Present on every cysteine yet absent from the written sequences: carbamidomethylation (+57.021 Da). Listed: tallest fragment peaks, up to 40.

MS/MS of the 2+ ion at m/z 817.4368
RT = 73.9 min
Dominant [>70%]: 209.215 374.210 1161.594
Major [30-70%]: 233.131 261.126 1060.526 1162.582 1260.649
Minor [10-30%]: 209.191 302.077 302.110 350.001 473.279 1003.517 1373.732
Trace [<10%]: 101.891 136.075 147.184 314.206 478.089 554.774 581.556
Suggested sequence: M[+15.9949]ILVTGGSGQLGSELR, fairly confident
PTMs: oxidation on M1
Formula: C68H120N20O24S
Calculated mass: 1632.8505 Da
Precursor error: +5.2 ppm
Backbone bonds with an ion: 5 of 15
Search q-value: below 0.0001
Precursor neutral mass: 1632.859 Da
Stretches of unproven order: M1-I2, G7-R16
Peaks accounted for:
ion	m/z
b3	374.210
y12	1161.594
a2	233.131
b2	261.126
y11	1060.526
y13	1260.649
y10	1003.517
b4	473.279
y14	1373.732
internal-LVT	314.206

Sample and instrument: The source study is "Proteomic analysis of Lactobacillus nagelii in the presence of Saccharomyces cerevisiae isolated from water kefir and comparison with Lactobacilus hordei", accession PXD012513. Sample conditions: organism: Liquorilactobacillus hordei; strain: TMW 1.1822; material: whole culture cells; treatment: none (single culture); time: 10 hour; medium: water kefir medium. enzyme=trypsin. Instrument used: Q Exactive HF. Fragmentation used: HCD.